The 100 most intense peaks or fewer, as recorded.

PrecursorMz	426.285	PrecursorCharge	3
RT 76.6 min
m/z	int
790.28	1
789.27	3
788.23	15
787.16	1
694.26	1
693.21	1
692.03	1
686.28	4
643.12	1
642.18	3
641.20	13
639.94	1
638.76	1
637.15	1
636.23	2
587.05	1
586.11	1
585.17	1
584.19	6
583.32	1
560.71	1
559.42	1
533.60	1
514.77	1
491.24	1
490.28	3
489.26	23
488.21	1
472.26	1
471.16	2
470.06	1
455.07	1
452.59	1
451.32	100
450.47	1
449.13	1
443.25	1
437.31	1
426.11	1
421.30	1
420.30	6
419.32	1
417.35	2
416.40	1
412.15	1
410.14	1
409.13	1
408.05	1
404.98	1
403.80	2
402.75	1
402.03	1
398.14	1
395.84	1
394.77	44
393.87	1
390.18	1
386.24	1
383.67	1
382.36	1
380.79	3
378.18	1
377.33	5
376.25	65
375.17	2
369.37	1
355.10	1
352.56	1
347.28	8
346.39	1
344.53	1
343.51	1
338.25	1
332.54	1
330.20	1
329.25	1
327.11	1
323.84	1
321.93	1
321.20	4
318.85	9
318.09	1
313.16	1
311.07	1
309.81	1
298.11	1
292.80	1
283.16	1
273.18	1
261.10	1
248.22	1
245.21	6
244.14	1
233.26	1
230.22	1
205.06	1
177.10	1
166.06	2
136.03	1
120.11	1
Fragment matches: 245.21 y2++, 318.85 y3++, 321.20 b5++, 347.28 y4++, 376.25 y1, 377.33 y1 13C, 394.77 b6++, 420.30 p-H2O+++, 451.32 b7++, 489.26 y2, 490.28 y2 13C, 584.19 b4, 585.17 b4 13C, 641.20 b5, 642.18 b5 13C, 788.23 b6, 789.27 b6 13C
Leading candidate: [TMT6plex]-GAIIGFLK[TMT6plex] [99%]
Modified residues: a TMT 6/10/11-plex tag on the N-terminus and a TMT 6/10/11-plex tag on K8
Molecular formula: C56[13C]8H107N11[15N]2O13
Calculated monoisotopic mass: 1275.8320 Da
Intensity explained: 87%
Cleavages seen: 4 of 7
Protein match: Alpha-tubulin N-acetyltransferase 1 (Atat1, Q8K341)
Species: Mus musculus
Precursor neutral mass: 1275.833 Da

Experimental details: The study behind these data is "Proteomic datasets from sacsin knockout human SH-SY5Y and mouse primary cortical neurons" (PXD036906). Sample origin: Mus musculus. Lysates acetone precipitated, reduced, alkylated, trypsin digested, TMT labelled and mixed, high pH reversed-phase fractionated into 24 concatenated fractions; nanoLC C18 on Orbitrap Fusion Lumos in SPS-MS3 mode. Digested with trypsin. Fragmentation by CID. Low-resolution MS/MS; allow 0.5 m/z on fragment masses.